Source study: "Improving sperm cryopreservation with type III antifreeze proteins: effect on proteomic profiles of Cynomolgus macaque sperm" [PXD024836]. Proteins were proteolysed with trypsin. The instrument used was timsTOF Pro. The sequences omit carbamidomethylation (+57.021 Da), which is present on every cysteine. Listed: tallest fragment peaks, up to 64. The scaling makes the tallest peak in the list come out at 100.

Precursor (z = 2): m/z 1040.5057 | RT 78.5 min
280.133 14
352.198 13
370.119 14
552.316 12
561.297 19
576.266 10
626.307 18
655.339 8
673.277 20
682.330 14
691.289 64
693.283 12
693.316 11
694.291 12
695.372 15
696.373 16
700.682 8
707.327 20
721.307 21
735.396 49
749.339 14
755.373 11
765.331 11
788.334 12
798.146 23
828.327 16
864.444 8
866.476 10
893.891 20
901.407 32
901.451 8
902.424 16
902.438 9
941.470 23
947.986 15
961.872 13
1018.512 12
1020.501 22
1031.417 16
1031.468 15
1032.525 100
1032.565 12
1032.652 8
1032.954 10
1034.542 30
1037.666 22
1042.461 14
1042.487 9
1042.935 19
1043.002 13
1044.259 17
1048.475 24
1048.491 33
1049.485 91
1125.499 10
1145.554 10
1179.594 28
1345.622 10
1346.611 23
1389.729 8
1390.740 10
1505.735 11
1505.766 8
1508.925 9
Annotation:
- 576.27: b5
- 655.34: int PLFPAE
- 673.28: b6-H2O
- 691.29: b6
- 695.37: y13²⁺
- 735.40: y7
- 788.33: b7
- 864.44: y8
- 901.41: b8
- 1020.50: a9
- 1032.53: y10
- 1048.49: b9
- 1145.55: b10
- 1179.59: y11
- 1345.62: b12
- 1389.73: y13
- 1390.74: y13+i
Candidates: {"GELFEDPLFPAEPSSLGFK": "very likely"}
PTMs: none; Chemical formula: C98H142N20O30; Theoretical neutral mass: 2079.0201 Da; Precursor error: -11.2 ppm; Share of listed intensity explained: 36%; Backbone bonds with an ion: 8 of 18; Neutral mass: 2078.997 Da